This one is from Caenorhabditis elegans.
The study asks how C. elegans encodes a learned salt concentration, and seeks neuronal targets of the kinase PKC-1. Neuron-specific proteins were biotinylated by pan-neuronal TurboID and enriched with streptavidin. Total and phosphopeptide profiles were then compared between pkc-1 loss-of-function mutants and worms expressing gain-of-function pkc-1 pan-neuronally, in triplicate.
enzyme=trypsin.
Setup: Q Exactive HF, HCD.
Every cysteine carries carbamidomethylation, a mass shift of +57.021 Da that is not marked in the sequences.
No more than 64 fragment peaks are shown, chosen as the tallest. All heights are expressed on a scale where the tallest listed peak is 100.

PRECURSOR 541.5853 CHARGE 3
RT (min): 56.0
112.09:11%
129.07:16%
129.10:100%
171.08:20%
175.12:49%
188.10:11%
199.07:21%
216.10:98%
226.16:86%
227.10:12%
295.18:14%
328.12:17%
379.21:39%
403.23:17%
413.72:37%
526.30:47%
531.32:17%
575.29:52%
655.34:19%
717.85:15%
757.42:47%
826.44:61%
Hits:
- TNEEPKS(+79.97)PEKVER - almost certain, 99%
Chemical formula: C64H108N19O28P | Theoretical neutral mass: 1621.7349 Da | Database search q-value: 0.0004 | Source protein: Ubiquitin carboxyl-terminal hydrolase 39 (usp-39, O44787) | Residues: 2-14 | Species: Caenorhabditis elegans | Order taken from the database: T1-N2, P5-S7, P8-E9, V11-E12
Ion assignments: 112.09 immonium R-NH3 | 175.12 y1 | 188.10 a2 | 199.07 b2-NH3 | 216.10 b2 | 226.16 internal PK | 227.10 internal EP | 328.12 b3-NH3 | 379.21 y6^2 | 403.23 y3 | 413.72 y7-H3PO4^2 | 526.30 y9-H3PO4^2 | 531.32 y4 | 575.29 y9^2 | 655.34 y11-H3PO4^2 | 757.42 y6 | 826.44 y7-H3PO4